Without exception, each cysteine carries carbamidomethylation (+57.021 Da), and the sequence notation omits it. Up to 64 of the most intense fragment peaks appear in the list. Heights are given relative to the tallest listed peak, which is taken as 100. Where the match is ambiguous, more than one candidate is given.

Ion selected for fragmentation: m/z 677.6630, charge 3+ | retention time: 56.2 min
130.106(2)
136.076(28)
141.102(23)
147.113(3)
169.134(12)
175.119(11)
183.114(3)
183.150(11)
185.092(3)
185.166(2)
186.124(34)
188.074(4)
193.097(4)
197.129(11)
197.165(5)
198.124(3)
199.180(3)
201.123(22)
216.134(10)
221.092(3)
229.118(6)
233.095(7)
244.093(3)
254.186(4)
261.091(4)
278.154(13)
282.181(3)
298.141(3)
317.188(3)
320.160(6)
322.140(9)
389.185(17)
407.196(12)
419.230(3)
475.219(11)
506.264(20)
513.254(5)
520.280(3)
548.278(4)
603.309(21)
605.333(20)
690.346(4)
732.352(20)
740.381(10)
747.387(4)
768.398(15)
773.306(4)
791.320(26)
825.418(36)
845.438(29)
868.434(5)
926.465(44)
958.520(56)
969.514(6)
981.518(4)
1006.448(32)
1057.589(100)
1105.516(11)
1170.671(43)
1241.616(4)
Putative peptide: SKPVYDGGSDVTGYVVEMK, probability 99%
Formula: C89H139N21O31S; Monoisotopic mass: 2029.9667 Da; Cleavages seen: 11 of 18; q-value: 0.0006; Protein match: Titin (Ttn, A2ASS6); Location: 28977-28995; Protein's organism: Mus musculus; Neutral mass: 2029.967 Da; Peptide ends: one end was not made by the enzyme; Stretches of unproven order: S1-K2, P3-D6, G7-D10
Fragment assignments: 147.113 y1 | 278.154 y2 | 407.196 y3 | 506.264 y4 | 605.333 y5 | 768.398 y6 | 825.418 y7 | 926.465 y8 | 216.134 b2 | 690.346 b6 | 1006.448 b10 | 1105.516 b11 | 389.185 y3-H2O | 198.124 b2-H2O | 320.160 internal GYV | 322.140 internal TGY | 419.230 internal GYVV | 475.219 internal PVYD | 136.076 immonium Y

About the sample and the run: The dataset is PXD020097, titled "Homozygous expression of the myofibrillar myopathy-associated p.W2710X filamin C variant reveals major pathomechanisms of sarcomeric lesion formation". The sample comes from Mus musculus. Experimental condition: material: soleus muscle fiber sarcoplasm, laser-microdissected; extract: tryptic digest. Proteins were proteolysed with trypsin. Spectra from Q Exactive.